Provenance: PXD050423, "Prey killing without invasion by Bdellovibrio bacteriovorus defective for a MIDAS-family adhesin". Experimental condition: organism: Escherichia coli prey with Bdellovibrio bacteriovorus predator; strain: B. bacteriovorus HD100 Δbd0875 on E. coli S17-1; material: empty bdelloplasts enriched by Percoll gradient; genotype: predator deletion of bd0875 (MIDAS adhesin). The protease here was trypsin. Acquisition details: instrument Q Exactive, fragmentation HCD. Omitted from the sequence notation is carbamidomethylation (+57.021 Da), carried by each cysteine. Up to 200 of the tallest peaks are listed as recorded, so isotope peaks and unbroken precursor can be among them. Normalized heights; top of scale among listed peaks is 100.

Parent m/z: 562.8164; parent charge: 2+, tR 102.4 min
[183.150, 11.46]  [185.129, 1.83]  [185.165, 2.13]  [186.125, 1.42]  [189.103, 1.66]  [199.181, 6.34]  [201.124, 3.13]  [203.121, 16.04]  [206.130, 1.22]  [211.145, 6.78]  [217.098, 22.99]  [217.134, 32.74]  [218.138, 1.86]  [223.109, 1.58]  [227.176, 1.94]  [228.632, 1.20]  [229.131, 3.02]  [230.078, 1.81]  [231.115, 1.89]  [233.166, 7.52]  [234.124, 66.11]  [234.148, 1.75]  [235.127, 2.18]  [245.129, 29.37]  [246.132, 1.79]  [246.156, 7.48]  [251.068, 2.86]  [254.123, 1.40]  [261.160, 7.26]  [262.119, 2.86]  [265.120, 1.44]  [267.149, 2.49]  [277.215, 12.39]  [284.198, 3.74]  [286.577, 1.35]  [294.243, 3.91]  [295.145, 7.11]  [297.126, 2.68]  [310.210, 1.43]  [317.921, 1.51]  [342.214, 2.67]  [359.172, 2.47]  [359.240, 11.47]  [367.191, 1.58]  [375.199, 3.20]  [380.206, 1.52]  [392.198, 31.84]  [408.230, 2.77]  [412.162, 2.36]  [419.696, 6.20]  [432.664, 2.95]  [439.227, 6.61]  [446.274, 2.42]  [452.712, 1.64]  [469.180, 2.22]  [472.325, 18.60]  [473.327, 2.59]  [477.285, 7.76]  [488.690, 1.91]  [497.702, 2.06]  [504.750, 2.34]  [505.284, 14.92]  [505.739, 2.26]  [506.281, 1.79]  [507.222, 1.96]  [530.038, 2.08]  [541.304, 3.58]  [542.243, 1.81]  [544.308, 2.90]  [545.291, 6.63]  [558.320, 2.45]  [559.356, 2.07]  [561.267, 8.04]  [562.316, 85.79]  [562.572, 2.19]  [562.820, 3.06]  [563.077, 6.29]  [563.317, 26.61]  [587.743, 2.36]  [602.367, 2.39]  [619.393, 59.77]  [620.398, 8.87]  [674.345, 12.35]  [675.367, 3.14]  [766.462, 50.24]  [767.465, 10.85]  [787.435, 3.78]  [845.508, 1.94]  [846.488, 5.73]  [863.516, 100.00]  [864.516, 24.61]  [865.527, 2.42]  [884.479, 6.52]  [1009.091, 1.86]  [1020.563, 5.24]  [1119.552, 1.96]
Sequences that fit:
1. NFPFFLIAR [firm]
Formula: C57H81N13O11
Monoisotopic mass: 1123.6179 Da
Precursor error: +0.4 ppm
Intensity explained: 61%
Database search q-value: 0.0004
Neutral mass: 1123.618 Da
Assigned peaks:
185.13 → int. IA
199.18 → int. LI-CO
217.13 → int. FP-CO
218.14 → int. FP-CO iso1
227.18 → int. LI
229.13 → y2-NH3
233.17 → int. FL-CO
234.12 → a2
235.13 → a2 iso1
245.13 → int. FP
246.13 → int. FP iso1
246.16 → y2
261.16 → int. FL
262.12 → b2
267.15 → int. FF-CO
295.15 → int. FF
342.21 → y3-NH3
359.17 → b3
359.24 → y3
392.20 → int. FPF
408.23 → int. FFL
472.33 → y4
473.33 → y4 iso1
505.28 → int. PFFL
562.82 → p^2
602.37 → y5-NH3
619.39 → y5
620.40 → y5 iso1
766.46 → y6
767.47 → y6 iso1
846.49 → y7-NH3
863.52 → y7
864.52 → y7 iso1
865.53 → y7 iso2